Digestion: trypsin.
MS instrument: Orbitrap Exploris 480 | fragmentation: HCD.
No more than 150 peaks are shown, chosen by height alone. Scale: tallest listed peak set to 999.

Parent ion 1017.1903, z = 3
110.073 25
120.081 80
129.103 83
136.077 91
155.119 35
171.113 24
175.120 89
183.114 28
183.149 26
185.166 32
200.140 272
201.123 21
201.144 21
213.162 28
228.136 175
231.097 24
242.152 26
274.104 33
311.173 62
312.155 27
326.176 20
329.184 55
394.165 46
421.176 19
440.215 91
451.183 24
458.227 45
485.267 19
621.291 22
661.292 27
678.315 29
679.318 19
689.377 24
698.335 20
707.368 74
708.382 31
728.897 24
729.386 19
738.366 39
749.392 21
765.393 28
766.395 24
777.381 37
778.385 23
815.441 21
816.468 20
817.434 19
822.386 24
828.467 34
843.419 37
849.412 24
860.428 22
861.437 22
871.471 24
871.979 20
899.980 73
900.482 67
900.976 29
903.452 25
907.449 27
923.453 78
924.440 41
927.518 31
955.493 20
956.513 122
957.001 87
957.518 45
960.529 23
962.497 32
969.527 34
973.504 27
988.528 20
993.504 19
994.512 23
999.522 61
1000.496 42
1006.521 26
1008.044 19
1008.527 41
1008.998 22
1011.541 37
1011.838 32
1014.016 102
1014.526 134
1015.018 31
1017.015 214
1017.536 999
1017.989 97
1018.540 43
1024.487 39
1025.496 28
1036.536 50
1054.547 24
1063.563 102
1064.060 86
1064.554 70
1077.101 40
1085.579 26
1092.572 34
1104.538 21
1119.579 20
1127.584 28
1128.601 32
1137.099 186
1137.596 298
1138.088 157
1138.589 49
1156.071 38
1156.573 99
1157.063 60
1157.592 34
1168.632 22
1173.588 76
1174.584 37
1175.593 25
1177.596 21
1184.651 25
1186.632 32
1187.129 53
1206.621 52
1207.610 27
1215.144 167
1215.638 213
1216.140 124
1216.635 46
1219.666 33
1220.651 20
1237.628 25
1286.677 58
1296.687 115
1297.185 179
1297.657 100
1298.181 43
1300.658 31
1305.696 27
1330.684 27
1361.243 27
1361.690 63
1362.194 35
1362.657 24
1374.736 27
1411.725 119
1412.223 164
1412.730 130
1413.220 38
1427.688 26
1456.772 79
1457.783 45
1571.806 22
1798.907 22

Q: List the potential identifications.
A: {"NITEYGVFVDLGGLDGLLHITDMSWKR": "99%"}

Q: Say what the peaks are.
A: imm(H) (110.073), imm(F) (120.081), imm(Y) (136.077), int. LG (171.113), y1 (175.120), a2 (200.140), a2 isotope (201.144), b2 (228.136), int. TE (231.097), b3-H2O (311.173), b3-NH3 (312.155), b3 (329.184), int. TEY (394.165), b4-H2O (440.215), int. TEYG (451.183), b4 (458.227), b5 (621.291), b6-NH3 (661.292), b6 (678.315), b6 isotope (679.318), y5 (707.368), y12++ (728.897), a7 (749.392), b7 (777.381), b7 isotope (778.385), y6 (822.386), y15++ (871.471), y15++ isotope (871.979), y16++ (899.980), y16++ isotope (900.482), y16++ 2nd isotope (900.976), y7 (923.453), b8 (924.440), y17++ (956.513), y18++ (1014.016), y18++ isotope (1014.526), y8 (1036.536), y19-H2O++ (1054.547), y19++ (1063.563), y19++ isotope (1064.060), y19++ 2nd isotope (1064.554), y20-NH3++ (1128.601), y20++ (1137.099), y20++ isotope (1137.596), y20++ 2nd isotope (1138.088), y20++ 3rd isotope (1138.589), y9-NH3 (1156.573), y9 (1173.588), y9 isotope (1174.584), y9 2nd isotope (1175.593), y21++ (1186.632), y21++ isotope (1187.129), y22-NH3++ (1206.621), y22++ (1215.144), y22++ isotope (1215.638), y22++ 2nd isotope (1216.140), y22++ 3rd isotope (1216.635), b23++ (1237.628), y10 (1286.677), y23++ (1296.687), y23++ isotope (1297.185), y25++ (1411.725), y25++ isotope (1412.223), y25++ 2nd isotope (1412.730), y12 (1456.772), y12 isotope (1457.783), y13 (1571.806)